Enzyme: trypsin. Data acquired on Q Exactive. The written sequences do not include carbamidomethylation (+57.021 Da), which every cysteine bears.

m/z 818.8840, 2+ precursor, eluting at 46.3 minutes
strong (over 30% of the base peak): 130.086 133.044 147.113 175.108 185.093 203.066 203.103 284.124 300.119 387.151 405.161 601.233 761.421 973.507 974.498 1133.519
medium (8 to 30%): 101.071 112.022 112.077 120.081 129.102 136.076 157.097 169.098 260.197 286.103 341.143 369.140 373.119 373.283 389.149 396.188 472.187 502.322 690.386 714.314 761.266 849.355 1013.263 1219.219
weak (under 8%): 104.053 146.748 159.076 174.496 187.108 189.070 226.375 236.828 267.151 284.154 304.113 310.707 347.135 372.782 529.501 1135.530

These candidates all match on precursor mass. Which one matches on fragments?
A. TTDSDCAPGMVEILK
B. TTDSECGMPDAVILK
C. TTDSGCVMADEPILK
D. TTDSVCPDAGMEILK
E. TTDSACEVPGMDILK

The answer is D, TTDSVCPDAGMEILK. The counts of b and y ions that match are 6 for A, 5 for B, 5 for C, 10 for D and 5 for E.

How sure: almost certain, 99%
Assigned peaks:
ion	m/z
y10	1133.52
y9	973.51
b4-H2O	387.15
int. PDAGME	601.23
b2	203.10
y1-NH3	130.09
C(cam) immonium	133.04
b2-H2O	185.09
b4	405.16
int. PDA	284.12
a2	175.11
y7	761.42
b3-H2O	300.12
y1	147.11
int. DS	203.07
int. SV-H2O	169.10
y2	260.20
int. TDS-H2O	286.10
y6	690.39
y1-H2O	129.10
y4	502.32
int. AGME	389.15
int. PDAG	341.14
int. VCPD	472.19
y3	373.28
int. CPD	373.12
int. TDS	304.11
int. GM	189.07
M immonium	104.05
int. SV	187.11